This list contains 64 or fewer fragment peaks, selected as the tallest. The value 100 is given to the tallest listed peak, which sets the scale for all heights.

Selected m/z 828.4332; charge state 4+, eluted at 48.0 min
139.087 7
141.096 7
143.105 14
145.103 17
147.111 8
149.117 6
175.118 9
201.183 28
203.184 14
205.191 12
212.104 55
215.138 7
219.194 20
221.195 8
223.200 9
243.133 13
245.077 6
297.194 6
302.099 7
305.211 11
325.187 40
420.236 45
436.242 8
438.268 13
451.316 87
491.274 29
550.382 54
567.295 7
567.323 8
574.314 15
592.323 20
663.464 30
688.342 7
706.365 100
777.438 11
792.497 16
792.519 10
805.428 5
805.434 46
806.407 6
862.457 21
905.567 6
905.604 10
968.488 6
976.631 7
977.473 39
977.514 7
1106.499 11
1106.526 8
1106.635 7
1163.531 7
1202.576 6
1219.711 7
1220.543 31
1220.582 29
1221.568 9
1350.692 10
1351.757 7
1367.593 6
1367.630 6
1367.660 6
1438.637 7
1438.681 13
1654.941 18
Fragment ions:
mz,ion
451.316,y1 +K(+304.21)
550.382,y2 +V
663.464,y3 +L
792.519,y4 +E
905.604,y5 +L
976.631,y6 +A
420.236,b1 +(+304.21)-D
491.274,b2 +A
592.323,b3 +T
706.365,b4 +N
805.434,b5 +V
862.457,b6 +G
977.473,b7 +D
1106.526,b8 +E
1163.531,b9 +G
1220.582,b10 +G
1367.630,b11 +F
1438.681,b12 +A
574.314,b3-H2O
1202.576,b10-H2O
777.438,a5
212.104,internal PN
215.138,internal LE-CO
243.133,internal LE
245.077,internal DE
302.099,internal GDE
325.187,internal PNI
438.268,internal PNIL
305.211,whole tag
Top candidate: (+304.21)-DATNVGDEGGFAPNILENSEALELVK(+304.21) - firm
Formula: C130[13C]14H232N36[15N]2O50
Share of listed intensity explained: 67%
Backbone bonds with an ion: 18 of 25
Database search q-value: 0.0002
Protein: phosphopyruvate hydratase (ENO2, A0ABI7YLD6)
Residues the ladder does not order: P13-E20

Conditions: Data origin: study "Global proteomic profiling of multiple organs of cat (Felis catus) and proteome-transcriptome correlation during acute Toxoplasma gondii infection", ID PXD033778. The sample was prepared from Felis catus. Sample conditions: time: 7 days post-infection. Digestion of the proteins employed trypsin. Instrument for these spectra: TripleTOF 5600.